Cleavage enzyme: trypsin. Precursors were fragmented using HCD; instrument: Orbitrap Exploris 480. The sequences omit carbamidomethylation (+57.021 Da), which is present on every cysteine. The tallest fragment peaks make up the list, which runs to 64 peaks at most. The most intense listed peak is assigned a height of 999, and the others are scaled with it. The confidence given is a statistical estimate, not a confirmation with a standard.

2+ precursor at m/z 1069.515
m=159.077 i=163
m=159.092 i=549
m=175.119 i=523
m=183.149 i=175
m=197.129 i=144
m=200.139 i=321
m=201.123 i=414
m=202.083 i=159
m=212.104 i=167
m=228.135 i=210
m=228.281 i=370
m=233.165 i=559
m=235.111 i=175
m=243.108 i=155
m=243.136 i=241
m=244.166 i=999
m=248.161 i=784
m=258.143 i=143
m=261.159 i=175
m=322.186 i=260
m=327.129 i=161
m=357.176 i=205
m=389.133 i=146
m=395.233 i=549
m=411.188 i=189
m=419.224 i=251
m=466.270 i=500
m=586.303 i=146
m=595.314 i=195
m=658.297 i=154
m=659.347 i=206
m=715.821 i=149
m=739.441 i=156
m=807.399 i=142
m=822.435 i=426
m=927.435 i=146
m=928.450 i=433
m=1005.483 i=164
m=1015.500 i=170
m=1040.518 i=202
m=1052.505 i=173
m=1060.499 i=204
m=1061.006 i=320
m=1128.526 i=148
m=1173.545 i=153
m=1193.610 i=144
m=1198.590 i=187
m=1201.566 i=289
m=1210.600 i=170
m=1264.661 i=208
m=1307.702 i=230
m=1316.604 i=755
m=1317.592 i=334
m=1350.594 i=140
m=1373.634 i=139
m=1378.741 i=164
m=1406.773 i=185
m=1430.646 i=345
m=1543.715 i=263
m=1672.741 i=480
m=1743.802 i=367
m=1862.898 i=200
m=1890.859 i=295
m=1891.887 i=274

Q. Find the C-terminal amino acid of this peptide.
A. That is lysine (K).

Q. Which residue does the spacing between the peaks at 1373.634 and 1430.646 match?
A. A gap of 57.012 fits glycine (G), residue mass 57.021.

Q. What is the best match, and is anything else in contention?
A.
  DIWDRIESWDGGLEAFTK (prob. 99%)

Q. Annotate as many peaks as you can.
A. 248.16 = y2, 1316.60 = b10, 395.23 = y3, 159.09 = immonium W, 466.27 = y4, 1672.74 = b14, 928.45 = b7, 822.44 = y8, 201.12 = a2, 1743.80 = b15, 1430.65 = b12, 1061.01 = prec-NH3(2+), 1890.86 = b16, 1201.57 = b9, 1891.89 = y16-H2O, 1543.72 = b13, 243.14 = internal-IE, 228.14 = internal-GGL, 357.18 = internal-GGLE, 1060.50 = prec-H2O(2+), 595.31 = y5, 1015.50 = b8, 715.82 = b12(2+), 1373.63 = b11

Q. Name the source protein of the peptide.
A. 1,4-alpha-glucan branching enzyme (A0A8R2GAR6), residues 44 to 61.